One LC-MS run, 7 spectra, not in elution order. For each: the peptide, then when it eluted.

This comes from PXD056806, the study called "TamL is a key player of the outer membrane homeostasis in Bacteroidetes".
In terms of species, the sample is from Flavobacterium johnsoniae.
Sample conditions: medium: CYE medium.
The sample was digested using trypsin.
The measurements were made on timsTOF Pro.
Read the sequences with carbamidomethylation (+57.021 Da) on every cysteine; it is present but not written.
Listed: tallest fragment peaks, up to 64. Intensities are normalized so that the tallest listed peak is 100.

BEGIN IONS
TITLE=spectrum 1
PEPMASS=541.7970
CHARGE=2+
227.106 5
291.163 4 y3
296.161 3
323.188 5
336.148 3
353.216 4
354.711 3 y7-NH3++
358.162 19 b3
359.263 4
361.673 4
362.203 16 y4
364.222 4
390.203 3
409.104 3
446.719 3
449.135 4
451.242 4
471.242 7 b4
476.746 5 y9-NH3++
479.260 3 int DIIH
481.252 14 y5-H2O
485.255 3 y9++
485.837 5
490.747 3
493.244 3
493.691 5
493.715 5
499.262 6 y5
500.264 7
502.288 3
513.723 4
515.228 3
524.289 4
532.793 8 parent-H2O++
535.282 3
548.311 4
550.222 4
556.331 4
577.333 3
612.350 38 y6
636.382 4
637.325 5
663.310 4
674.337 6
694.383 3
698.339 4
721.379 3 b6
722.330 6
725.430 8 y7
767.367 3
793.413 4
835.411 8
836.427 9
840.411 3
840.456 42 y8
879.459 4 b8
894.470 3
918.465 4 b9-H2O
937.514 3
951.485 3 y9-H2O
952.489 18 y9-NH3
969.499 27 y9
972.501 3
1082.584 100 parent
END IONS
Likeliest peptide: LEDIIHASGK, 99%
Recorded at 26.7 min

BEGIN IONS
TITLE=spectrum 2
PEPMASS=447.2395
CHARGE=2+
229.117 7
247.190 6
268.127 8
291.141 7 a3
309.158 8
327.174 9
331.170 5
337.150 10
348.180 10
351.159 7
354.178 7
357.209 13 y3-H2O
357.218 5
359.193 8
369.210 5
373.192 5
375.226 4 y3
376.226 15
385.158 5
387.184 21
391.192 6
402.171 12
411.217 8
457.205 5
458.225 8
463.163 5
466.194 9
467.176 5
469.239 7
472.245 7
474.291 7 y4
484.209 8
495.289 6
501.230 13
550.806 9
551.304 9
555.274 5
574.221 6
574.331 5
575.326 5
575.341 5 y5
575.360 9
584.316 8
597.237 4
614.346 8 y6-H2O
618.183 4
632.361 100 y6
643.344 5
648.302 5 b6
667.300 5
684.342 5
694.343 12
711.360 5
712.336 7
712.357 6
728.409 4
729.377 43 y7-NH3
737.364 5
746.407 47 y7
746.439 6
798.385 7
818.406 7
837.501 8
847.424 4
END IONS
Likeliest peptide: FNGTVEVK, 99%
Recorded at 20.8 min

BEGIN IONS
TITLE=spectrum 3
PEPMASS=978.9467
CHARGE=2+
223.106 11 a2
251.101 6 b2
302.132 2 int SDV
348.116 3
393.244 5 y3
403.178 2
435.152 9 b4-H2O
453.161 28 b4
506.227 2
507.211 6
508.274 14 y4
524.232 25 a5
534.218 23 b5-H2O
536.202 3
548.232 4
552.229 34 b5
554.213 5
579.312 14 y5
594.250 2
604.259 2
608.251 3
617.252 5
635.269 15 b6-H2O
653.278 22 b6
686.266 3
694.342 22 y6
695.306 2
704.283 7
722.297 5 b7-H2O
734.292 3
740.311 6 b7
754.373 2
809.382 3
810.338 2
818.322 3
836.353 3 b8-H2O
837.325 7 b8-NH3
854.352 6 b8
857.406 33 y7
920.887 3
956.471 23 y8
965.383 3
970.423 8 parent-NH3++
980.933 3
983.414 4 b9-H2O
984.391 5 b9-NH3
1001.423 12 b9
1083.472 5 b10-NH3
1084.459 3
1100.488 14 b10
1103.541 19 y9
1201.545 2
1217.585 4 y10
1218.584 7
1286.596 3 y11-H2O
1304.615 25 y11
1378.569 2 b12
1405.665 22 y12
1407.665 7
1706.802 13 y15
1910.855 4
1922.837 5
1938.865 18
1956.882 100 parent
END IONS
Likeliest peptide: SYSDVTSNFVYDADFVK, 99%
Recorded at 72.8 min

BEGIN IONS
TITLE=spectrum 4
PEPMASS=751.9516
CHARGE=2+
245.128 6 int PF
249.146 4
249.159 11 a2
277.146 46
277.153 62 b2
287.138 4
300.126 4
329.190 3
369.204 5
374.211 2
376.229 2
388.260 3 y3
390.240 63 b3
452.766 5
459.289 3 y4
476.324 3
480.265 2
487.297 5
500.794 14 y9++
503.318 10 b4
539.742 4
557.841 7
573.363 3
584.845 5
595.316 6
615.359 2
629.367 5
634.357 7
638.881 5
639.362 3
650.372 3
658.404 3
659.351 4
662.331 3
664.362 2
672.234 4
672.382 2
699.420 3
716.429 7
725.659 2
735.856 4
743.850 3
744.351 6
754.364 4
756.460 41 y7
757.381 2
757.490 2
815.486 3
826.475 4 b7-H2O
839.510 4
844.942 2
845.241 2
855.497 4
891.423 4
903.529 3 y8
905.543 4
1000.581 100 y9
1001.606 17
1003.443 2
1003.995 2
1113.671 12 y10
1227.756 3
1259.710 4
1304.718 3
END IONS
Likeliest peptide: LYIIPFPLSALQK, 99%
Recorded at 82.5 min

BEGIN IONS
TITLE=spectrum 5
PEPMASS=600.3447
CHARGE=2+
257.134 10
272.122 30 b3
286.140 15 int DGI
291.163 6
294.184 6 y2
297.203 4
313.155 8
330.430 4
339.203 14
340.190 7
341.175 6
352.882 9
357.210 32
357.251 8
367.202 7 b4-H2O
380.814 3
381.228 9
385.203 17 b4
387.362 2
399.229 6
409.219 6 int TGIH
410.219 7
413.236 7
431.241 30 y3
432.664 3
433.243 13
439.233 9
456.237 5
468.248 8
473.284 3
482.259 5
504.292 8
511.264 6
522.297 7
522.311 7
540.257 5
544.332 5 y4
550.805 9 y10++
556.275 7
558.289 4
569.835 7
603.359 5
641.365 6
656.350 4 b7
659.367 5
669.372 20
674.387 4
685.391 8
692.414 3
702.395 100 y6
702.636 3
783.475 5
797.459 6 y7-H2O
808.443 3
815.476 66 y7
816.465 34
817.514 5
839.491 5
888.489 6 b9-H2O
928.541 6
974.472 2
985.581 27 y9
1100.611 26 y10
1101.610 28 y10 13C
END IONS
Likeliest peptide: VDGILTGIHFK, 99%
Recorded at 62.5 min

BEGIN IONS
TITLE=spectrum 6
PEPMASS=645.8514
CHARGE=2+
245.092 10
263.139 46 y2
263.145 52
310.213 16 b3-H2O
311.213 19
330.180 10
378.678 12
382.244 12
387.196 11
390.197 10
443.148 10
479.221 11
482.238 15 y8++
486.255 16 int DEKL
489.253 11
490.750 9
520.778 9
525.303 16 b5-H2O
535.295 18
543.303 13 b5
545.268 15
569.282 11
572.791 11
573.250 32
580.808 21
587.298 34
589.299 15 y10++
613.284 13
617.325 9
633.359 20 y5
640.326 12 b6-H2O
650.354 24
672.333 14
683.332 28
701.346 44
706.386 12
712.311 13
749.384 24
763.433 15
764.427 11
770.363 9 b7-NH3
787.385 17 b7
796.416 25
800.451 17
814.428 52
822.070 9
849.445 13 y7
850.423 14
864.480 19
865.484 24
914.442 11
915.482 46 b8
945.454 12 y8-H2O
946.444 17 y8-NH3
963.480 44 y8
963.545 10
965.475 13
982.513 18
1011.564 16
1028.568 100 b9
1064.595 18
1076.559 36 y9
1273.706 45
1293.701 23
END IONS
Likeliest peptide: LTLNTDEKLPF, 99%
Further peaks fit a co-eluting peptide: INTVTLGFDLAK (2+, m/z 646.36): 650.354 is y6, 763.433 is y7, 864.480 is y8, 963.545 is y9, 1064.595 is y10
Recorded at 71.7 min

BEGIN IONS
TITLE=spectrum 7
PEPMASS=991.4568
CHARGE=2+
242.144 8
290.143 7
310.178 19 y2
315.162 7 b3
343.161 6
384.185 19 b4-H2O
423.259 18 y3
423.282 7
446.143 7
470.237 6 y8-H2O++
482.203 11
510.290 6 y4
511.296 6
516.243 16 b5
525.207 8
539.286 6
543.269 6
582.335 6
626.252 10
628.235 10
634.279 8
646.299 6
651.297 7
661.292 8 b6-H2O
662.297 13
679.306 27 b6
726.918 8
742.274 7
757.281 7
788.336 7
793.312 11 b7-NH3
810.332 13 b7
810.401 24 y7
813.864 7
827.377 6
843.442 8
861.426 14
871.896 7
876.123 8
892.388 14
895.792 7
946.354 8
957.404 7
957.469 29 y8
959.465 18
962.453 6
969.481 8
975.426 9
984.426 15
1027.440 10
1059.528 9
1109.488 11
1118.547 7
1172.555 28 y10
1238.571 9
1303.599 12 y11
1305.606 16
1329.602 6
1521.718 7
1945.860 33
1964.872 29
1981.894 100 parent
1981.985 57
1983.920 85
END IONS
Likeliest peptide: SLNSNYMNTFNDASLYK, 99%
Recorded at 65.5 min